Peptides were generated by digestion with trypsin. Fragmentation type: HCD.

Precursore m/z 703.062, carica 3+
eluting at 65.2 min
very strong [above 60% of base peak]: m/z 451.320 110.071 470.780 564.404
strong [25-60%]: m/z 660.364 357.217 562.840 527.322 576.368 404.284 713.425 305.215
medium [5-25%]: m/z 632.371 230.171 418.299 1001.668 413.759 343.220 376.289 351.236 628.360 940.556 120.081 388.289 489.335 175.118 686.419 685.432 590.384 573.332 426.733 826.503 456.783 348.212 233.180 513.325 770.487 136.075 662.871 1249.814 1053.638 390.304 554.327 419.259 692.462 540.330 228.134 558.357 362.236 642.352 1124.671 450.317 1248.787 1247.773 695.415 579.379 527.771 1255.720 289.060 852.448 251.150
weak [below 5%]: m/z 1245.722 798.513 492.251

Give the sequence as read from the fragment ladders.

Precursor (3+) at m/z 703.062: neutral mass 2106.164 Da.

The b ions, taken from the N-terminus, build up from a proton (1.007):
b1 418.299: +417.292 = L/I with the terminal +304.21
b2 489.335: +71.036 = A
b3 576.368: +87.033 = S
b4 713.425: +137.057 = H
b5 826.503: +113.078 = L/I
b6 940.556: +114.053 = N
b7 1053.638: +113.082 = L/I
b8 1124.671: +71.033 = A
b9 1255.720: +131.049 = M
Between the last b ion and the whole peptide (MH+ - H2O): 833.44 = residues not identified by this step

What the steps support is (tmtpro)-LASHLNLAM[833.44]; they leave the rest open. Leu and Ile weigh the same, so both are written L.

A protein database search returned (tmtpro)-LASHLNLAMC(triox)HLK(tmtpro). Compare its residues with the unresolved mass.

- C(triox)HLK(tmtpro): calculated 833.439, observed 833.44
Whole peptide: calculated 2106.157 Da, measured 2106.164.

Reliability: strong
Fragment assignments: y1 +K(tmtpro) at 451.320; y2 +L at 564.404; y3(2+) +H at 351.236; y4(2+) +C(triox) at 426.733; y5(2+) +M at 492.251; y6(2+) +A at 527.771; b1 +(tmtpro)-L at 418.299; b2 +A at 489.335; b3 +S at 576.368; b4 +H at 713.425; b4(2+) at 357.217; b5 +L at 826.503; b5(2+) at 413.759; b6 +N at 940.556; b6(2+) at 470.780; b7 +L at 1053.638; b7(2+) at 527.322; b8 +A at 1124.671; b8(2+) at 562.840; b9 +M at 1255.720; b9(2+) at 628.360; b3-H2O at 558.357; b4-H2O at 695.415; b4-H2O(2+) at 348.212; b8-NH3(2+) at 554.327; a1 at 390.304; a4 at 685.432; a5 at 798.513; int LN at 228.134; int HL at 251.150; int C(triox)H at 289.060; immonium H at 110.071; intact tag at 305.215